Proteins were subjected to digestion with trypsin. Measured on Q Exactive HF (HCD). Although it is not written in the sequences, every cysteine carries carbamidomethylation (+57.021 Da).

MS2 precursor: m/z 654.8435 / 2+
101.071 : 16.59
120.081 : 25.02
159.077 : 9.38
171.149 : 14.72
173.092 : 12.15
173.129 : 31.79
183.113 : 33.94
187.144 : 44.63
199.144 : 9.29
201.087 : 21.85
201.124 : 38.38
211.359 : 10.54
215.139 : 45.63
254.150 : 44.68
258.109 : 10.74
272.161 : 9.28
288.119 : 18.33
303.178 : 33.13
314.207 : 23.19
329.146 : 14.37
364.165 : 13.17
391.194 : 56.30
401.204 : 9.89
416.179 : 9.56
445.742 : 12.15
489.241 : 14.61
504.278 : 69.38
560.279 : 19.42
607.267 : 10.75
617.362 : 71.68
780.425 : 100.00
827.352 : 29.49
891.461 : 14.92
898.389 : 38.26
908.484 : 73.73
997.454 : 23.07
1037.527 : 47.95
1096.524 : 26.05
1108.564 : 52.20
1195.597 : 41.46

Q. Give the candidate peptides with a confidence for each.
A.
1) LSAEQYLLSRE: 99%

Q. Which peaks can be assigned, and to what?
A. 391.19 y3 | 504.28 y4 | 617.36 y5 | 780.43 y6 | 908.48 y7 | 1037.53 y8 | 1108.56 y9 | 1195.60 y10 | 201.12 b2 | 272.16 b3 | 401.20 b4 | 891.46 y7-NH3 | 445.74 y7-H2O²⁺ | 183.11 b2-H2O | 254.15 b3-H2O | 173.13 a2 | 159.08 int(SA) | 173.09 int(AE-CO) | 201.09 int(AE) | 258.11 int(EQ) | 288.12 int(SAE) | 329.15 int(AEQ) | 416.18 int(SAEQ) | 101.07 imm. Q
Probable second peptide in the scan: TIVVAGYGWCGK [z=2] - 215.14 b2 | 314.21 b3 | 364.17 y3 | 607.27 y5 | 827.35 y7 | 898.39 y8 | 997.45 y9 | 1096.52 y10